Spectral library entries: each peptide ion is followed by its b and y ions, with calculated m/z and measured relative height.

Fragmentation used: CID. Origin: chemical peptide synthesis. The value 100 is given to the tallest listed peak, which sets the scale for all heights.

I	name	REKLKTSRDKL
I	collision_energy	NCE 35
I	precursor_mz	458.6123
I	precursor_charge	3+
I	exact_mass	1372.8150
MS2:
260.197 = 16% [y(2)]
286.151 = 7% [b(2)]
328.216 = 100% [b(5)++]
360.206 = 29% [y(6)++]
378.740 = 11% [b(6)++]
414.246 = 20% [b(3)]
424.253 = 9% [y(7)++]
500.307 = 9% [b(8)++]
527.330 = 27% [b(4)]
531.325 = 5% [y(4)]
544.843 = 9% [y(9)++]
557.820 = 85% [b(9)++]
618.357 = 16% [y(5)]
621.867 = 38% [b(10)++]
655.425 = 7% [b(5)]
719.405 = 42% [y(6)]
847.500 = 4% [y(7)]

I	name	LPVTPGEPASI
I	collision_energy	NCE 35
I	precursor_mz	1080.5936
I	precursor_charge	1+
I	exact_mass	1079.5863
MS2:
387.224 = 13% [y(4)]
411.260 = 3% [b(4)]
516.266 = 1% [y(5)]
565.334 = 3% [b(6)]
670.341 = 100% [y(7)]
694.377 = 45% [b(7)]
771.388 = 51% [y(8)]
791.430 = 2% [b(8)]
862.467 = 12% [b(9)]
870.457 = 2% [y(9)]
949.499 = 13% [b(10)]
967.509 = 8% [y(10)]

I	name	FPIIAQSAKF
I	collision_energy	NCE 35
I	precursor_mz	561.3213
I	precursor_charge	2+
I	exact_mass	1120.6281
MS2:
166.086 = 5% [y(1)]
245.128 = 21% [b(2)]
294.181 = 13% [y(2)]
358.213 = 26% [b(3)]
365.218 = 4% [y(3)]
439.261 = 7% [y(8)++]
452.250 = 14% [y(4)]
471.297 = 25% [b(4)]
478.782 = 11% [b(9)++]
487.787 = 100% [y(9)++]
542.334 = 12% [b(5)]
580.309 = 12% [y(5)]
651.346 = 67% [y(6)]
670.392 = 12% [b(6)]
757.424 = 5% [b(7)]
764.430 = 72% [y(7)]
828.461 = 40% [b(8)]
877.514 = 60% [y(8)]
956.556 = 20% [b(9)]
974.567 = 10% [y(9)]

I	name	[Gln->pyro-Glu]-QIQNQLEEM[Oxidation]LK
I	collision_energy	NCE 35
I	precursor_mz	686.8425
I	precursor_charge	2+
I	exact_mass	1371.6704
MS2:
225.123 = 2% [b(2)]
260.197 = 3% [y(2)]
353.182 = 13% [b(3)]
407.232 = 13% [y(3)]
467.225 = 5% [b(4)]
510.755 = 3% [y(8)++]
536.275 = 40% [y(4)]
574.784 = 15% [y(9)++]
595.283 = 36% [b(5)]
631.326 = 1% [y(10)++]
665.317 = 100% [y(5)]
708.367 = 38% [b(6)]
778.401 = 36% [y(6)]
837.410 = 18% [b(7)]
906.460 = 9% [y(7)]
966.453 = 6% [b(8)]
1020.503 = 18% [y(8)]
1113.488 = 7% [b(9)]
1226.572 = 12% [b(10)]

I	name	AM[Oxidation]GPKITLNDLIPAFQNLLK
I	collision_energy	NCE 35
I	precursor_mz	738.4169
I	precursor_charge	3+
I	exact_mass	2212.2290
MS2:
465.774 = 51% [y(8)++]
487.324 = 2% [y(4)]
522.316 = 2% [y(9)++]
529.271 = 2% [b(10)++]
585.813 = 28% [b(11)++]
614.333 = 2% [b(6)]
615.382 = 4% [y(5)]
642.355 = 51% [b(12)++]
690.881 = 2% [b(13)++]
693.393 = 2% [y(12)++]
726.400 = 4% [b(14)++]
762.451 = 5% [y(6)]
799.934 = 1% [b(15)++]
800.459 = 2% [y(14)++]
833.488 = 3% [y(7)]
863.963 = 4% [b(16)++]
921.048 = 1% [y(16)++]
930.541 = 100% [y(8)]
942.508 = 2% [b(9)]
969.575 = 1% [y(17)++]
977.527 = 3% [b(18)++]
998.086 = 2% [y(18)++]
1034.069 = 5% [b(19)++]
1043.625 = 3% [y(9)]
1057.535 = 1% [b(10)]
1170.619 = 4% [b(11)]
1283.703 = 11% [b(12)]

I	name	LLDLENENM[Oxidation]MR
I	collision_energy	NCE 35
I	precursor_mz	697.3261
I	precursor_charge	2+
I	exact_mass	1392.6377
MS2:
227.175 = 6% [b(2)]
306.159 = 9% [y(2)]
342.202 = 35% [b(3)]
348.644 = 1% [y(5)++]
453.195 = 20% [y(3)]
455.286 = 11% [b(4)]
470.187 = 4% [y(7)++]
526.729 = 6% [y(8)++]
567.238 = 49% [y(4)]
584.329 = 54% [b(5)]
640.784 = 12% [y(10)++]
810.323 = 100% [y(6)]
827.415 = 16% [b(7)]
939.366 = 69% [y(7)]
941.457 = 9% [b(8)]
1052.450 = 30% [y(8)]
1088.493 = 6% [b(9)]
1167.477 = 61% [y(9)]
1219.533 = 10% [b(10)]

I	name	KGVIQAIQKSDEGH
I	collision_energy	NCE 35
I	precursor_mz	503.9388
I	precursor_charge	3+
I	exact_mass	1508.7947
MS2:
156.077 = 5% [y(1)]
213.098 = 8% [y(2)]
285.192 = 1% [b(3)]
336.651 = 3% [y(6)++]
342.141 = 10% [y(3)]
398.276 = 4% [b(4)]
400.680 = 2% [y(7)++]
457.168 = 6% [y(4)]
483.808 = 1% [b(9)++]
492.741 = 18% [y(9)++]
526.335 = 4% [b(5)]
527.324 = 3% [b(10)++]
544.200 = 19% [y(5)]
556.770 = 4% [y(10)++]
584.838 = 12% [b(11)++]
597.372 = 13% [b(6)]
613.312 = 14% [y(11)++]
649.359 = 10% [b(12)++]
662.846 = 10% [y(12)++]
672.295 = 12% [y(6)]
677.870 = 8% [b(13)++]
691.357 = 100% [y(13)++]
710.456 = 14% [b(7)]
800.353 = 5% [y(7)]
838.515 = 9% [b(8)]
913.437 = 2% [y(8)]
984.474 = 3% [y(9)]

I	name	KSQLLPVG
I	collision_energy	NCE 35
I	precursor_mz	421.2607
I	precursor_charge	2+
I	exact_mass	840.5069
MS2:
175.108 = 3% [y(2)]
272.160 = 83% [y(3)]
334.211 = 52% [b(6)++]
344.193 = 3% [b(3)]
383.745 = 94% [b(7)++]
385.245 = 20% [y(4)]
457.277 = 18% [b(4)]
498.329 = 4% [y(5)]
570.361 = 100% [b(5)]
667.414 = 6% [b(6)]
766.482 = 5% [b(7)]

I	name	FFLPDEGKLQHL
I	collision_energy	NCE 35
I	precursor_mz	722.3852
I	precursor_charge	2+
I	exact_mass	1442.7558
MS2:
269.161 = 5% [y(2)]
295.144 = 30% [b(2)]
397.219 = 1% [y(3)]
408.228 = 9% [b(3)]
412.735 = 1% [y(7)++]
470.248 = 3% [y(8)++]
510.303 = 15% [y(4)]
518.775 = 64% [y(9)++]
524.279 = 1% [b(9)++]
575.317 = 56% [y(10)++]
588.308 = 1% [b(10)++]
620.308 = 6% [b(5)]
638.398 = 3% [y(5)]
648.851 = 9% [y(11)++]
656.838 = 32% [b(11)++]
695.420 = 12% [y(6)]
749.350 = 3% [b(6)]
806.372 = 3% [b(7)]
824.462 = 10% [y(7)]
934.467 = 2% [b(8)]
939.489 = 5% [y(8)]
1036.542 = 100% [y(9)]
1047.551 = 3% [b(9)]
1149.626 = 9% [y(10)]
1175.609 = 10% [b(10)]

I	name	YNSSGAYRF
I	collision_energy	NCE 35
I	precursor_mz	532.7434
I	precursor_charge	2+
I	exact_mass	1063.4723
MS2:
166.086 = 3% [y(1)]
278.114 = 62% [b(2)]
278.648 = 7% [y(4)++]
322.187 = 11% [y(2)]
365.146 = 13% [b(3)]
394.190 = 2% [y(7)++]
450.204 = 12% [b(8)++]
451.212 = 5% [y(8)++]
452.178 = 4% [b(4)]
485.251 = 23% [y(3)]
509.199 = 5% [b(5)]
556.288 = 11% [y(4)]
580.236 = 3% [b(6)]
613.309 = 44% [y(5)]
700.341 = 37% [y(6)]
743.299 = 2% [b(7)]
787.373 = 100% [y(7)]
899.401 = 7% [b(8)]
901.416 = 6% [y(8)]